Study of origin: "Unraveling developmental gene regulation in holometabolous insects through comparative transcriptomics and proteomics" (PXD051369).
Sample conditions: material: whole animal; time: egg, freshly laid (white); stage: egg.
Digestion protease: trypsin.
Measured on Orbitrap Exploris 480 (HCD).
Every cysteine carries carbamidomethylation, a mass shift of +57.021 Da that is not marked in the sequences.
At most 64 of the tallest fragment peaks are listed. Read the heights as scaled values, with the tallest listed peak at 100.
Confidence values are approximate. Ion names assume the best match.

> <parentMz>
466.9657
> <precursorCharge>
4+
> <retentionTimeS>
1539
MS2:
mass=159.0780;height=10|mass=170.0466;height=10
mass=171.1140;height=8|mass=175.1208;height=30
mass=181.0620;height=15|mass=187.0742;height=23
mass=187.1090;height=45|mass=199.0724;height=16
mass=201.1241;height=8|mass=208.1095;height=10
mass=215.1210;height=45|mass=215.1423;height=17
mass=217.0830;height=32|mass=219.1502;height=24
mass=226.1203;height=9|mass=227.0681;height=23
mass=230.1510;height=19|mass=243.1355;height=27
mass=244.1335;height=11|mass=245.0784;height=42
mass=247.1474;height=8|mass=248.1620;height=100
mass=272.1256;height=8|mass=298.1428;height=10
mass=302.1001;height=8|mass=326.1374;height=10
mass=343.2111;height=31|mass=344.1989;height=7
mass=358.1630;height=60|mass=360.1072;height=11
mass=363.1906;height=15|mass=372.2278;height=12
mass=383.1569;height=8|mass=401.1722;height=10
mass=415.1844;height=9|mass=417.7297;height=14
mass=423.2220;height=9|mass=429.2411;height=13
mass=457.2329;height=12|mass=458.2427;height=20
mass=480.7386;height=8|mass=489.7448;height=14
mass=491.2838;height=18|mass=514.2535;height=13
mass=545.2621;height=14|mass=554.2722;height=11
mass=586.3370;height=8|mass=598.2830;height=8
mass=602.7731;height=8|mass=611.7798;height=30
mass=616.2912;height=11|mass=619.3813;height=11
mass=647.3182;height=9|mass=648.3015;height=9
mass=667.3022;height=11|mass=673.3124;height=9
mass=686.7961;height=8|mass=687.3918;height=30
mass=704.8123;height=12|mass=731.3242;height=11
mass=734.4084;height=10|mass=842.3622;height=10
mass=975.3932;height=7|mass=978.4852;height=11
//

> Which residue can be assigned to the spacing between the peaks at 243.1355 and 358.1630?
Difference 115.0275, in line with aspartate (D) (residue mass 115.0269).

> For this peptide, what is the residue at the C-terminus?
Lysine, i.e. K.

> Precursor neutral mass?
By the relation M = (m/z − 1.00728) × 4, M is 1863.834 Da.

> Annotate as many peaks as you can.
248.1620 → y2 +TK
363.1906 → y3 +D
491.2838 → y4 +K
619.3813 → y5 +K
734.4084 → y6 +D
978.4852 → y8 +DE
489.7448 → y8^2+
611.7798 → y10^2+ +DE
704.8123 → y12^2+ +GE
243.1355 → b2 +IE
358.1630 → b3 +D
457.2329 → b4 +V
514.2535 → b5 +G
230.1510 → y2-H2O
423.2220 → y7-H2O^2+
480.7386 → y8-H2O^2+
545.2621 → y9-H2O^2+
602.7731 → y10-H2O^2+
667.3022 → y11-H2O^2+
215.1423 → a2
272.1256 → int(DVG)
302.1001 → int(GED)
360.1072 → int(DED)
372.2278 → int(DKK)
401.1722 → int(EDVG)

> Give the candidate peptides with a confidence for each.
1. IEDVGEDEDEDKKDTK: 0.99

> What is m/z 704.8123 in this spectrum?
m/z 704.8123 corresponds to y12^2+, i.e. the last 12 residues (GEDEDEDKKDTK), charge 2+.